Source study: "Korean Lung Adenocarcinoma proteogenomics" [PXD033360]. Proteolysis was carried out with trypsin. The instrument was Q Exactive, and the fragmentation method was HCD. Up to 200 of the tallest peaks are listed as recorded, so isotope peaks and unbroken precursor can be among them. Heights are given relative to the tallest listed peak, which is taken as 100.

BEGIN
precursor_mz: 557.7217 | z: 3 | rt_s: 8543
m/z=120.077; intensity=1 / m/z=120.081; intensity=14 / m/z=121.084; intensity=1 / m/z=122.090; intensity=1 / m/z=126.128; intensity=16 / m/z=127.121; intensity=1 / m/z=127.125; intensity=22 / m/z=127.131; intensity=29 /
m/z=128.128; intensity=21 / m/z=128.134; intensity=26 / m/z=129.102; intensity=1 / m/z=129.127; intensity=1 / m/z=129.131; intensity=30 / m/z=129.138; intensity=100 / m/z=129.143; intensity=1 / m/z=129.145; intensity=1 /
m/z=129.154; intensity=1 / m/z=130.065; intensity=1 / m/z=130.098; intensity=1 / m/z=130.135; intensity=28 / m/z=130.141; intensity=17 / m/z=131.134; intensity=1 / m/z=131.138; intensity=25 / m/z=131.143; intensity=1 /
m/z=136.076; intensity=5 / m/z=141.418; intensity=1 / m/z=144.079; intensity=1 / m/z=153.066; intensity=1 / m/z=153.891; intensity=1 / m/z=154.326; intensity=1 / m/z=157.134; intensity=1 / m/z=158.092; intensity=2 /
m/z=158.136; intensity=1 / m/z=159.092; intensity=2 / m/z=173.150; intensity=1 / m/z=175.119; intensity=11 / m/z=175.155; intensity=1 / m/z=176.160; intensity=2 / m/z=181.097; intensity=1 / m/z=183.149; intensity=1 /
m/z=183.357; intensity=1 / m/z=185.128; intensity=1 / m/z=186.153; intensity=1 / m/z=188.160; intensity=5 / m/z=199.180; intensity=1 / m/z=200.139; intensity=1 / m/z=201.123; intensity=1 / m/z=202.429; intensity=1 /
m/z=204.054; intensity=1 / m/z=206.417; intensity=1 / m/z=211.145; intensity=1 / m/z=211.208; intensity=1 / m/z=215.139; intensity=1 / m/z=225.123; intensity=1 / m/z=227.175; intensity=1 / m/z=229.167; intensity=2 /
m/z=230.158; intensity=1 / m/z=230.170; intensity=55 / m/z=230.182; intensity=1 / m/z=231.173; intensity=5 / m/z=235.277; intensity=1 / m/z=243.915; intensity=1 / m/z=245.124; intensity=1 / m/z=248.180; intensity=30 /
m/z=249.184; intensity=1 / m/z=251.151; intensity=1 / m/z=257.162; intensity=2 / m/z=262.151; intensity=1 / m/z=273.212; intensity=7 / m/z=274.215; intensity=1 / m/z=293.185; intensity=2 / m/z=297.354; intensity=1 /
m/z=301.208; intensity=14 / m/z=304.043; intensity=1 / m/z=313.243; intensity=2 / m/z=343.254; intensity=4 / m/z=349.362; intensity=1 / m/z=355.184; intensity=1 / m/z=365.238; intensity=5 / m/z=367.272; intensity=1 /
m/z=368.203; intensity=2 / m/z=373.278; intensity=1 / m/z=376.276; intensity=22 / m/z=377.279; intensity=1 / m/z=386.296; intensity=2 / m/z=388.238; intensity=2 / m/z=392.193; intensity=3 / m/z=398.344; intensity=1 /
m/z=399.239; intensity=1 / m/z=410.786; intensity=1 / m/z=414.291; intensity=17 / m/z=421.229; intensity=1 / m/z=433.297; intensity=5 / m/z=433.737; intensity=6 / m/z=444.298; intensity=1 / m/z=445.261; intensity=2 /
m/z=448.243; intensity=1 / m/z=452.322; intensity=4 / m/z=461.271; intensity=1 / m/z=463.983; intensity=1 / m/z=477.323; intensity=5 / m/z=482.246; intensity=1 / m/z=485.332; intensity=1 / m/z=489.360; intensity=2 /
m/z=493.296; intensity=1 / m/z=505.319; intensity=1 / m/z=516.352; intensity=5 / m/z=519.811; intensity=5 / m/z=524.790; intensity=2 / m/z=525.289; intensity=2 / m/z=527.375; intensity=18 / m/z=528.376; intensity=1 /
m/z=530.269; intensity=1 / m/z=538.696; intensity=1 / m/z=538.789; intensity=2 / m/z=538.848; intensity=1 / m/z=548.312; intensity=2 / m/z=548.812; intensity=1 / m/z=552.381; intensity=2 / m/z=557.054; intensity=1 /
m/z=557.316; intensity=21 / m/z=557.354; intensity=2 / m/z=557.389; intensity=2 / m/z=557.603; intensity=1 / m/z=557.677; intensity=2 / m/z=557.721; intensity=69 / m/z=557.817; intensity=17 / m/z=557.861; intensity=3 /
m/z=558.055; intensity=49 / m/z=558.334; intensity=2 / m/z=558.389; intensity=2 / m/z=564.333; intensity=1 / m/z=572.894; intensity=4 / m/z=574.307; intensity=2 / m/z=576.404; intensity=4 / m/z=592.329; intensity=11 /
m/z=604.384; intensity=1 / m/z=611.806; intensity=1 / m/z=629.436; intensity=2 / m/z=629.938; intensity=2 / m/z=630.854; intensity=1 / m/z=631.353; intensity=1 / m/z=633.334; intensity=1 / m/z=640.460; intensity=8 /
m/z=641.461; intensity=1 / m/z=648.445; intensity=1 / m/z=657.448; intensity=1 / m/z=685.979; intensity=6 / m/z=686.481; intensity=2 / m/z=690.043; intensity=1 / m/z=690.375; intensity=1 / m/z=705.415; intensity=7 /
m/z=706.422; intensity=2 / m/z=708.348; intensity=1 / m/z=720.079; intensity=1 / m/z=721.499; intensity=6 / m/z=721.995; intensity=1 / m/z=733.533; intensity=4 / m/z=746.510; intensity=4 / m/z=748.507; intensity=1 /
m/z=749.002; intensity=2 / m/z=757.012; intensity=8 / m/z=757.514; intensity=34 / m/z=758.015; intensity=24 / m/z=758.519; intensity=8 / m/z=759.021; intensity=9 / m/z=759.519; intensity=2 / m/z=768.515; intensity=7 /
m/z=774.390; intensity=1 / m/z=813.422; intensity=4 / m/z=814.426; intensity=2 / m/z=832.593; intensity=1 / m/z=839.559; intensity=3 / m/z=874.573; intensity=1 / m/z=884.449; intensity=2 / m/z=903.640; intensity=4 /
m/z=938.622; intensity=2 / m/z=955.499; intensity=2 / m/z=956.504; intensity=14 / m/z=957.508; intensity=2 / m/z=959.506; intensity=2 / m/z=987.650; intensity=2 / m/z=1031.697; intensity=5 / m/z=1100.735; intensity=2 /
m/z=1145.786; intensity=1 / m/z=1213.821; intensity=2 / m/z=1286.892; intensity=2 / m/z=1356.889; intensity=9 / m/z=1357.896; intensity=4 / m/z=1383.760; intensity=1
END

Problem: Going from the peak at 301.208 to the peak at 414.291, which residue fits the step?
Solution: A difference of 113.083 is observed; it matches leucine or isoleucine (L/I), residue mass 113.084.

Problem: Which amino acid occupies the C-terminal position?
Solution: The residue is lysine (K).

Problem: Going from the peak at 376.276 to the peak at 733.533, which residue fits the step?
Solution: Taking the difference yields 357.257, in agreement with lysine (K) with a TMT 6/10/11-plex tag, residue mass 357.258.

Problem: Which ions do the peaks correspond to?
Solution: 126.13 [tag reporter] | 127.12 [tag reporter] | 127.13 [tag reporter] | 127.13 [tag reporter] | 128.13 [tag reporter] | 128.13 [tag reporter] | 129.13 [tag reporter] | 129.13 [tag reporter] | 129.14 [tag reporter] | 129.14 [tag reporter] | 129.15 [tag reporter] | 130.14 [tag reporter] | 130.14 [tag reporter] | 131.13 [tag reporter] | 131.14 [tag reporter] | 131.14 [tag reporter] | 230.17 [intact tag] | 231.17 [intact tag iso1] | 273.21 [a1] | 274.22 [a1 iso1] | 301.21 [b1] | 367.27 [y2(2+)] | 376.28 [y1] | 377.28 [y1 iso1] | 386.30 [a2] | 414.29 [b2] | 452.32 [y4(2+)] | 516.35 [y5(2+)] | 527.38 [b3] | 528.38 [b3 iso1] | 557.72 [prec(3+)] | 558.06 [prec(3+) iso1] | 558.39 [prec(3+) iso2] | 572.89 [y6(2+)] | 629.44 [y7(2+)] | 629.94 [y7(2+) iso1] | 640.46 [b4] | 641.46 [b4 iso1] | 648.45 [b8(2+)] | 685.98 [y8(2+)] | 686.48 [y8(2+) iso1] | 733.53 [y2] | 768.52 [b5] | 839.56 [b6] | 903.64 [y4] | 938.62 [b7] | 1031.70 [y5]

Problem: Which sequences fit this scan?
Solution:
* (tmt)-ALLIQAVK(tmt)K(tmt) [99%]